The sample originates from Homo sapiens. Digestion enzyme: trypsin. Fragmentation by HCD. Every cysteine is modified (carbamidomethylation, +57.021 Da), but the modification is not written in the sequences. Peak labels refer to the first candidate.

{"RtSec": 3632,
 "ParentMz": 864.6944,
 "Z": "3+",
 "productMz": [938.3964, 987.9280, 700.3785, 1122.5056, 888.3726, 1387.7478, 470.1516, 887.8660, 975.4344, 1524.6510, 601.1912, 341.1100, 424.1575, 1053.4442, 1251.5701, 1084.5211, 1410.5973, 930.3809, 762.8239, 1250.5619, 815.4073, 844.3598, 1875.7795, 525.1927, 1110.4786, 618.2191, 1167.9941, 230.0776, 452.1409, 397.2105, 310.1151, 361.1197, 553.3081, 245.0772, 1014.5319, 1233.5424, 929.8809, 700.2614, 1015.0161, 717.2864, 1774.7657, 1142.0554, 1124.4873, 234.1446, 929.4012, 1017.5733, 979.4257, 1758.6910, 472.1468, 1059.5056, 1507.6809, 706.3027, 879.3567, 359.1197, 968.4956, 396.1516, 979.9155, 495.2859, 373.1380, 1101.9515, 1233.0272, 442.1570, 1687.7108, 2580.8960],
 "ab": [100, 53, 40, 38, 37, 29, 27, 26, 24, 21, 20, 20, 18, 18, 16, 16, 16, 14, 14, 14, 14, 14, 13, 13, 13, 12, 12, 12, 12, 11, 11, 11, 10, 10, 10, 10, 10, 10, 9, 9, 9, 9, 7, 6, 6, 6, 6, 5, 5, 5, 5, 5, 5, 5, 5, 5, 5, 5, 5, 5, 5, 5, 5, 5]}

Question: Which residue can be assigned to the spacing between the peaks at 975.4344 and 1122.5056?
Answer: A residue mass of 147.0684, that of phenylalanine (F), matches the observed gap of 147.0712.

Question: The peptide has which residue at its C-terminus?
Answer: That is lysine (K).

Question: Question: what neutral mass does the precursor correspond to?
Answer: It is 2591.061 Da, since (m/z − 1.00728) × 3 gives that value.

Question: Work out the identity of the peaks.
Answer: {"234.14": "y2", "397.21": "y3", "553.31": "y4", "700.38": "y5", "815.41": "y6", "975.43": "y7", "1122.51": "y8", "1250.56": "y9", "1410.60": "y10", "1524.65": "y11", "762.82": "y11^2", "1687.71": "y12", "844.36": "y12^2", "1774.77": "y13", "887.87": "y13^2", "1875.78": "y14", "938.40": "y14^2", "987.93": "y15^2", "1053.44": "y16^2", "1110.48": "y17^2", "1167.99": "y18^2", "373.14": "b4", "618.22": "b6", "717.29": "b7", "1233.54": "y9-NH3", "879.36": "y13-NH3^2", "929.40": "y14-H2O^2", "929.88": "y14-NH3^2", "979.43": "y15-NH3^2", "1101.95": "y17-NH3^2", "470.15": "b5-NH3", "601.19": "b6-NH3", "700.26": "b7-NH3", "230.08": "internal DN", "245.08": "internal ED", "341.11": "internal EDN-H2O", "359.12": "internal EDN", "361.12": "internal DNM", "888.37": "y13^2 iso1", "930.38": "y14-NH3^2 iso1", "1251.57": "y9 iso1"}

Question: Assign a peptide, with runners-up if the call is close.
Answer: GAEDNMVTSYNCQFCDFRYSK
Conf.: 99%
Also possible: none close